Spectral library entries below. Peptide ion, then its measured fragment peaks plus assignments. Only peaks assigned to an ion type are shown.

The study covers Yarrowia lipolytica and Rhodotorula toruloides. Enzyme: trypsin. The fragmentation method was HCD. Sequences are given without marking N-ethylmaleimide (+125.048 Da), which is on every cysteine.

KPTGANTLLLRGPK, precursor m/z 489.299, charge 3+
129.102: 13 [y1-H2O] | 147.113: 2 [y1] |
171.113: 3 [PT-CO internal] | 199.108: 2 [PT internal] |
209.128: 2 [b2-NH3] | 226.156: 5 [b2] |
244.166: 3 [y2] | 301.189: 3 [y3] |
326.676: 2 [b7-H2O++] | 335.682: 2 [b7++] |
342.233: 4 [y6++] | 383.218: 2 [b8-H2O++] |
398.777: 2 [y7++] | 446.604: 13 [y13+++] |
455.259: 1 [b5] | 457.291: 4 [y4] |
483.299: 13 [parent-H2O+++] | 483.627: 38 [parent-NH3+++] |
506.320: 2 [y9++] | 569.307: 6 [b6] |
583.354: 2 [b11++] | 611.870: 6 [b12++] |
612.361: 2 [y12-NH3++] | 620.875: 25 [y12++] |
652.342: 5 [b7-H2O] | 653.331: 3 [b7-NH3] |
660.397: 8 [b13++] | 666.427: 2 [y6-NH3] |
669.403: 100 [y13++] | 670.355: 15 [b7] |
683.460: 35 [y6] | 783.439: 6 [b8] |
796.545: 8 [y7] | 897.591: 3 [y8] |
1011.638: 3 [y9] | 1139.690: 4 [y11]
Chance of being right: 0.99